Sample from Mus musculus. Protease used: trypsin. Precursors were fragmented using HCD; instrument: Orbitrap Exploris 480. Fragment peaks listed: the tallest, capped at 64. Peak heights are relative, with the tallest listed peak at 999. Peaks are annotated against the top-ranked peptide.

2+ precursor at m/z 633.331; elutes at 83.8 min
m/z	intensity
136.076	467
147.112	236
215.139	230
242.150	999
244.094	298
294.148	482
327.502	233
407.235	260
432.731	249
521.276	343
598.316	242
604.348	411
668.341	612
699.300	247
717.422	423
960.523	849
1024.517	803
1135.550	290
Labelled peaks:
* 147.112 = y1
* 294.148 = y2
* 407.235 = y3
* 521.276 = y4
* 668.341 = y5
* 1024.517 = y8
* 242.150 = b2
* 598.316 = b5
* 604.348 = y5-CH4SO
* 1135.550 = y9-NH3
* 244.094 = internal-QD
Leading candidate: LQDQIFNLM(ox)K
Reliability: 99%
Other contenders: none in contention
Calculated mass: 1264.6486 Da
Backbone bonds with an ion: 6 of 9
From protein: Regulator of G-protein signaling 10 (Rgs10, Q9CQE5)
Precursor neutral mass: 1264.647 Da
Order not shown by the fragments: L1-Q2, D3-I5